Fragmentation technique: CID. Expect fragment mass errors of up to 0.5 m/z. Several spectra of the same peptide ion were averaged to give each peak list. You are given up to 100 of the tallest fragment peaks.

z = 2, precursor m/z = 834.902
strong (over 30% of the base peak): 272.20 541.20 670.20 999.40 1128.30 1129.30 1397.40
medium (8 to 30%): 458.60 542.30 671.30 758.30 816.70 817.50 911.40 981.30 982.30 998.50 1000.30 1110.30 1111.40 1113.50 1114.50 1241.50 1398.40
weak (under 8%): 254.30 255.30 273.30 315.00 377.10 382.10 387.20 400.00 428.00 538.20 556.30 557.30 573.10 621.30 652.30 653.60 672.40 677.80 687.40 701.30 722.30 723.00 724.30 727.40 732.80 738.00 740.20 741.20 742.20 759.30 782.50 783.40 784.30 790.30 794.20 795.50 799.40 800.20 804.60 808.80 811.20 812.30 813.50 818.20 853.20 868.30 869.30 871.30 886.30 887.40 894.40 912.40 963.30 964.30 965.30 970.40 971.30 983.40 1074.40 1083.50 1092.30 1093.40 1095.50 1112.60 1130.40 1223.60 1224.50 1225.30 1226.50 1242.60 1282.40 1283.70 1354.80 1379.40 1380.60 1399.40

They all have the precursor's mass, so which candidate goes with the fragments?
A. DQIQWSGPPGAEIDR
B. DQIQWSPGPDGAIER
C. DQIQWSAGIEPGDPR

Answer C: DQIQWSAGIEPGDPR. The counts of b and y ions that match are 7 for A, 5 for B and 14 for C.

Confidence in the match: secure
Fragment ions: 272.20 is y2; 541.20 is y5; 542.30 is y5 isotope; 652.30 is y6-H2O; 670.20 is y6; 740.20 is b6-H2O; 741.20 is b6-NH3; 742.20 is b6-NH3 isotope; 758.30 is b6; 759.30 is b6 isotope; 783.40 is y7; 784.30 is y7 isotope; 811.20 is b7-H2O; 868.30 is b8-H2O; 886.30 is b8; 887.40 is b8 isotope; 894.40 is y9-NH3; 911.40 is y9; 912.40 is y9 isotope; 981.30 is b9-H2O or y10-NH3; 998.50 is y10; 999.40 is b9; 1000.30 is b9 isotope; 1110.30 is b10-H2O; 1128.30 is b10; 1129.30 is b10 isotope; 1282.40 is b12; 1397.40 is b13; 1398.40 is b13 isotope